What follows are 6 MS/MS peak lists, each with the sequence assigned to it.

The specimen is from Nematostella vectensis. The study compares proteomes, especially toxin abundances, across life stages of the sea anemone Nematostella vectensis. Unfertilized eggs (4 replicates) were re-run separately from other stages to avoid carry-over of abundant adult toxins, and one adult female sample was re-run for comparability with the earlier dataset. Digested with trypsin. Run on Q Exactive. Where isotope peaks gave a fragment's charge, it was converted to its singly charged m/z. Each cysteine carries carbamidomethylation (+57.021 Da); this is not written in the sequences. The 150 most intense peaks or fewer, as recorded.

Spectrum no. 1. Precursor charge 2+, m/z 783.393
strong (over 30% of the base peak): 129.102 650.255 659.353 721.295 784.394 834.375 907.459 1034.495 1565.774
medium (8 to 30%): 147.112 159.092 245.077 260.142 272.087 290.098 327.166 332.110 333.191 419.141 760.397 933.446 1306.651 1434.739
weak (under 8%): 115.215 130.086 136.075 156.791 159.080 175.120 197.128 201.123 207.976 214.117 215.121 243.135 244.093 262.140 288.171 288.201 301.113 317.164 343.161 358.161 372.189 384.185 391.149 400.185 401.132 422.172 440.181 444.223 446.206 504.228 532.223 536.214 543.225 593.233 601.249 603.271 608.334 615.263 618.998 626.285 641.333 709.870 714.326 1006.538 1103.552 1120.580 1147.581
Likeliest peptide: MKGENVFTPTQWK
Estimated probability: 99%
Mods: none
Explained intensity: 53%
Backbone bonds with an ion: 10 of 12
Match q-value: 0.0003
Organism: Nematostella vectensis
Peak assignments:
147.11  y1
333.19  y2
659.35  y5
760.40  y6
907.46  y7
1006.54  y8
1120.58  y9
1306.65  y11
1434.74  y12
260.14  b2
317.16  b3
446.21  b4
129.10  y1-H2O
130.09  y1-NH3
444.22  y3-NH3
641.33  y5-H2O
372.19  y6-NH3^2+
1103.55  y9-NH3
543.23  b5-NH3
1565.77  precursor
301.11  int GEN
327.17  int PTQ
343.16  int ENV
400.19  int GENV
159.09  Imm-W

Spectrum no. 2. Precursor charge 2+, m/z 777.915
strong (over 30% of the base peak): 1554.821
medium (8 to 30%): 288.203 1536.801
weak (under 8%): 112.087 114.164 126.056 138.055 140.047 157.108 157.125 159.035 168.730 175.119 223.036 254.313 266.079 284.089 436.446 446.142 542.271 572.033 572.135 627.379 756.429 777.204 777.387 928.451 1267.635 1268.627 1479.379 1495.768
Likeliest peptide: RPSSNKEEPIEIR
Estimated probability: 90%
Mods: none
Explained intensity: 76%
Backbone bonds with an ion: 5 of 12
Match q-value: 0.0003
Organism: Nematostella vectensis
Peak assignments:
175.12  y1
288.20  y2
627.38  y5
756.43  y6
542.27  b5
928.45  b8
1267.64  b11
157.11  y1-H2O
1554.82  precursor
112.09  Imm-R-NH3

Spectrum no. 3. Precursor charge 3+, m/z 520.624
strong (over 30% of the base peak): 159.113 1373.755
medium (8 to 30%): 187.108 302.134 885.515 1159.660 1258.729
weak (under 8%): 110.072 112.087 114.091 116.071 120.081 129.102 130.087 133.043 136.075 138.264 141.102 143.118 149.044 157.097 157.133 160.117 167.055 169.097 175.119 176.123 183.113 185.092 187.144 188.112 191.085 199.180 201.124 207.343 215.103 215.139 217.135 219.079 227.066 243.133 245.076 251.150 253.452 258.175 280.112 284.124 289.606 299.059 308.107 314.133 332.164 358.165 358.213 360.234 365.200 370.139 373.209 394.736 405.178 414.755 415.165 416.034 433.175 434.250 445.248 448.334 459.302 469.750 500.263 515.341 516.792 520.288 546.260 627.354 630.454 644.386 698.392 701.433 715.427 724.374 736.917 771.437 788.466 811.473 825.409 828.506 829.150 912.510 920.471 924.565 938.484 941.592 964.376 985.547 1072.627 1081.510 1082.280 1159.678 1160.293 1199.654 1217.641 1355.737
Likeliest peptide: SVDVSMILAEAIRR
Estimated probability: 99%
Mods: none
Explained intensity: 82%
Backbone bonds with an ion: 11 of 13
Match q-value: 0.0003
Organism: Nematostella vectensis
Peak assignments:
175.12  y1
515.34  y4
258.18  y4^2+
644.39  y5
715.43  y6
358.21  y6^2+
828.51  y7
414.76  y7^2+
941.59  y8
1072.63  y9
1159.66  y10
1258.73  y11
1373.76  y12
736.92  y13^2+
187.11  b2
302.13  b3
627.35  y5-NH3
698.39  y6-NH3
811.47  y7-NH3
924.57  y8-NH3
1355.74  y12-H2O
169.10  b2-H2O
284.12  b3-H2O
159.11  a2
191.09  int SM-CO
215.10  int VD
219.08  int SM
332.16  int SMI
433.18  int DVSM
445.25  int SMIL
112.09  Imm-R-NH3
160.12  a2 M+1
176.12  y1 M+1
188.11  b2 M+1

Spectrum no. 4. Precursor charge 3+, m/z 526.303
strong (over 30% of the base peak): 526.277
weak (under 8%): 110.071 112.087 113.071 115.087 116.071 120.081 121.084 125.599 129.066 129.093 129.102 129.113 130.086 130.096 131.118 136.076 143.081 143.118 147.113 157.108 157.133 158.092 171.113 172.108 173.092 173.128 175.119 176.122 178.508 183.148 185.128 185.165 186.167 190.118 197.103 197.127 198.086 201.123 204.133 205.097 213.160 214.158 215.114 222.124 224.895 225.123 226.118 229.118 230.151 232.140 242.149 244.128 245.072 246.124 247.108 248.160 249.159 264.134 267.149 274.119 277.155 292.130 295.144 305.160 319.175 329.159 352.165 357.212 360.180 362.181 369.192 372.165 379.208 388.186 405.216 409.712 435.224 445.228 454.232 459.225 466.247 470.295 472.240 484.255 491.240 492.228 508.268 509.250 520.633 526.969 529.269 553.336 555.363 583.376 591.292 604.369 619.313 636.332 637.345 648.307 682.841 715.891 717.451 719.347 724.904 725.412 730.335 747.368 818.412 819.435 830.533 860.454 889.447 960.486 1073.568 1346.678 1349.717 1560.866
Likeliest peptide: KVEDFQLLDKITK
Estimated probability: 90%
Mods: none
Explained intensity: 4%
Backbone bonds with an ion: 10 of 12
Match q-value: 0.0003
Organism: Nematostella vectensis
Peak assignments:
147.11  y1
248.16  y2
604.37  y5
717.45  y6
830.53  y7
553.34  y9^2+
1349.72  y11
724.90  y12^2+
357.21  b3
472.24  b4
619.31  b5
747.37  b6
860.45  b7
715.89  b12^2+
129.10  y1-H2O
130.09  y1-NH3
230.15  y2-H2O
116.07  y2-NH3^2+
454.23  b4-H2O
730.34  b6-NH3
520.63  precursor-NH3^3+
120.08  Imm-F
121.08  Imm-F M+1

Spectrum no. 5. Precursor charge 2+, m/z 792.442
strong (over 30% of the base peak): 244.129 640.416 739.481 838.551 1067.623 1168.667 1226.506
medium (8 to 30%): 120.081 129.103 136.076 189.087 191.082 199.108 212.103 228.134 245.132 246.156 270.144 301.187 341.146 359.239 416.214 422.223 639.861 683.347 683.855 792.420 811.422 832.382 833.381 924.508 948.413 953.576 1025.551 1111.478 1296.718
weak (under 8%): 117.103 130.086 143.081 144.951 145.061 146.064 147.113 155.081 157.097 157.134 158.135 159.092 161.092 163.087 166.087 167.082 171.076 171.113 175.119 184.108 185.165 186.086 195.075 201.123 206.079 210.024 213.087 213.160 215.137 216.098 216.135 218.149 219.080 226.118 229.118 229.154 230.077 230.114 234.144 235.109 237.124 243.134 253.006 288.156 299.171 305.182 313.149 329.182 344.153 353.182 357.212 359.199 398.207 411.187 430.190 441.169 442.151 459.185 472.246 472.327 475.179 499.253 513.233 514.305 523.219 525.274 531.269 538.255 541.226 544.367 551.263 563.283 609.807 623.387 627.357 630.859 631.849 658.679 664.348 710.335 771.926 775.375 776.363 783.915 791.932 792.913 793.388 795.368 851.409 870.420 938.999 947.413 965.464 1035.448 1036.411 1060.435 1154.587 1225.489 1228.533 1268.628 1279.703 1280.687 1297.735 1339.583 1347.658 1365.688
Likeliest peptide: STVQTNDVVPAIIAR
Estimated probability: 99%
Mods: none
Explained intensity: 44%
Backbone bonds with an ion: 12 of 14
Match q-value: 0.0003
Organism: Nematostella vectensis
Peak assignments:
175.12  y1
246.16  y2
359.24  y3
472.33  y4
640.42  y6
739.48  y7
838.55  y8
953.58  y9
1067.62  y10
1168.67  y11
1296.72  y12
189.09  b2
288.16  b3
416.21  b4
623.39  y6-NH3
1279.70  y12-NH3
639.86  y12-H2O^2+
171.08  b2-H2O
270.14  b3-H2O
398.21  b4-H2O
499.25  b5-H2O
161.09  a2
201.12  int TV
212.10  int QT-H2O
216.10  int TN
228.13  int VQ
230.08  int ND
230.11  int QT
329.18  int TVQ
430.19  int TNDV
459.19  int QTND

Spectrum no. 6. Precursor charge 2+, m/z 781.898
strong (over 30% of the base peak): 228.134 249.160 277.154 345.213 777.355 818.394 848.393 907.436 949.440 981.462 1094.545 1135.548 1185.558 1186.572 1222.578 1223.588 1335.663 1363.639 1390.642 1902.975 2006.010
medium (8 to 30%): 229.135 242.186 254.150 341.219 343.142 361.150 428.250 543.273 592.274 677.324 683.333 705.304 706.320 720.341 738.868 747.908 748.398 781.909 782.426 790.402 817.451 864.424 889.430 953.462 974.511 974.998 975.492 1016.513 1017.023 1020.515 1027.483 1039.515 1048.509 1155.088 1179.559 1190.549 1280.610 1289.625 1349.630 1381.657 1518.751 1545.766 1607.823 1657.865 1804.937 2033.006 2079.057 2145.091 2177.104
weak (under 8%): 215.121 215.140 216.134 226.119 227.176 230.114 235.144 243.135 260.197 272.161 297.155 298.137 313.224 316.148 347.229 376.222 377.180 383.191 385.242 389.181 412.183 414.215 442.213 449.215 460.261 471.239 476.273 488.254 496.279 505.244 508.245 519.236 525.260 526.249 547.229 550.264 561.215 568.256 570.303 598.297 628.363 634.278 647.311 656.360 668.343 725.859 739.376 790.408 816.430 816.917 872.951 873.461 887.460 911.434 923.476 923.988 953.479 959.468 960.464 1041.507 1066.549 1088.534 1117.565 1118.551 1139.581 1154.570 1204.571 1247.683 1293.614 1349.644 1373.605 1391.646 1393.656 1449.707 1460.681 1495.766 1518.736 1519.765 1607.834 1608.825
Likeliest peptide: INLSDISDTQESKI
Estimated probability: 99%
Mods: none
Explained intensity: 23%
Backbone bonds with an ion: 10 of 13
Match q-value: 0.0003
Organism: Nematostella vectensis
Peak assignments:
260.20  y2
347.23  y3
476.27  y4
907.44  y8
1020.52  y9
1135.55  y10
1222.58  y11
1335.66  y12
1449.71  y13
228.13  b2
341.22  b3
428.25  b4
543.27  b5
656.36  b6
959.47  b9
242.19  y2-H2O
889.43  y8-H2O
1204.57  y11-H2O
526.25  b5-NH3
313.22  a3
628.36  a6
298.14  int LSD-H2O
316.15  int LSD
229.14  b2 M+1
960.46  b9 M+1
1223.59  y11 M+1